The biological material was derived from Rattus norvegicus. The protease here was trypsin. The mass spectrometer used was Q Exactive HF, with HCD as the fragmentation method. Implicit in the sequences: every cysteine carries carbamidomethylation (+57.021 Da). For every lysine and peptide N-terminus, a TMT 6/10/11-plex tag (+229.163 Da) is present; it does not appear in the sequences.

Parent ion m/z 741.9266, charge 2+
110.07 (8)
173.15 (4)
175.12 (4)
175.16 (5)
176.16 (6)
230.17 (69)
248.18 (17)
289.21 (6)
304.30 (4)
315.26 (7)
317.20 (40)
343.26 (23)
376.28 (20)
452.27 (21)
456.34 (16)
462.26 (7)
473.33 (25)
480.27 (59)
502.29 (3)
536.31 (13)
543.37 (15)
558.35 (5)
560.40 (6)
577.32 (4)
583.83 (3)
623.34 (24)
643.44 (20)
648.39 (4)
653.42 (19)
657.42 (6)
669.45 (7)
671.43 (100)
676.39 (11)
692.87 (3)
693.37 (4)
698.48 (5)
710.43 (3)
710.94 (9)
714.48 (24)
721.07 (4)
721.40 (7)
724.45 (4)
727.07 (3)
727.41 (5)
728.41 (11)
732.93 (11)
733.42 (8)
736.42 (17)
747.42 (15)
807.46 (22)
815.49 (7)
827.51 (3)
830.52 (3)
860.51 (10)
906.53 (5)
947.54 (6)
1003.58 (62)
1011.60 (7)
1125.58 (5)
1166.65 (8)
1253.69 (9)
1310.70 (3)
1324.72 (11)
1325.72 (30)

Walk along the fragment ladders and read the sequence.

A neutral mass of 1481.839 Da follows from the precursor at m/z 741.9266 with charge 2+.

y series, read from the C-terminus, starting from water plus a proton (19.018):
y1 376.28: +357.26 = K(+229.16)
y2 536.31: +160.03 = C(+57.02)
y3 623.34: +87.03 = S
y4 736.42: +113.08 = L/I
y5 807.46: +71.04 = A
y6 906.53: +99.07 = V
y7 1003.58: +97.05 = P
y8 1166.65: +163.07 = Y
Delta mass, final y ion to intact peptide (MH+): 316.20 = S with the terminal +229.16

b series, N-terminal end first, starting from the mass of a proton (1.007):
b1 317.20: +316.19 = S with the terminal +229.16
b2 480.27: +163.07 = Y
b3 577.32: +97.05 = P
b4 676.39: +99.07 = V
b5 747.42: +71.03 = A
b6 860.51: +113.09 = L/I
b7 947.54: +87.03 = S
Final b -> MH+ less water: 517.30 = a mass that would fit C(+57.02) + K(+229.16)

The assignment is SYPVALSCK, and calculation gives its mass as 1481.832 Da. These steps cannot tell L from I.

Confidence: 0.99
Assigned peaks:
376.28,y1+
536.31,y2+
623.34,y3+
736.42,y4+
807.46,y5+
906.53,y6+
1003.58,y7+
502.29,y7++
1166.65,y8+
583.83,y8++
317.20,b1+
480.27,b2+
577.32,b3+
676.39,b4+
747.42,b5+
860.51,b6+
947.54,b7+
462.26,b2-H2O+
289.21,a1+
452.27,a2+
648.39,a4+
732.93,p-H2O++
733.42,p-NH3++
230.17,tag ion